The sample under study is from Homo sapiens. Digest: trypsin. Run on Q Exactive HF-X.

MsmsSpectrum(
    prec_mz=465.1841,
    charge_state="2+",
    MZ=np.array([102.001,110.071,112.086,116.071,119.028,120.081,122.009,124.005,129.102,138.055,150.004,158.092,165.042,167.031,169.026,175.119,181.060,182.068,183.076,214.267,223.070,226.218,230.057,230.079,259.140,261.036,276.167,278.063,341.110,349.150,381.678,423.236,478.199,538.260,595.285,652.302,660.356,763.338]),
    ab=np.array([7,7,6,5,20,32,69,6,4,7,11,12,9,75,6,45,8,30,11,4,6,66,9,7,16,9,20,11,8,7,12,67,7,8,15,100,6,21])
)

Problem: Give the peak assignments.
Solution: 175.119 [y1] | 276.167 [y2] | 423.236 [y3] | 538.260 [y4] | 595.285 [y5] | 652.302 [y6] | 278.063 [b2] | 158.092 [y1-NH3] | 259.140 [y2-NH3] | 763.338 [y7-NH3] | 381.678 [y7-H2O++] | 261.036 [b2-NH3] | 122.009 [a1] | 230.079 [internal GGD] | 112.086 [imm(R-NH3)] | 120.081 [imm(F)]

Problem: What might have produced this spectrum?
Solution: C[Methylthio]QGGDFTR, probability 99%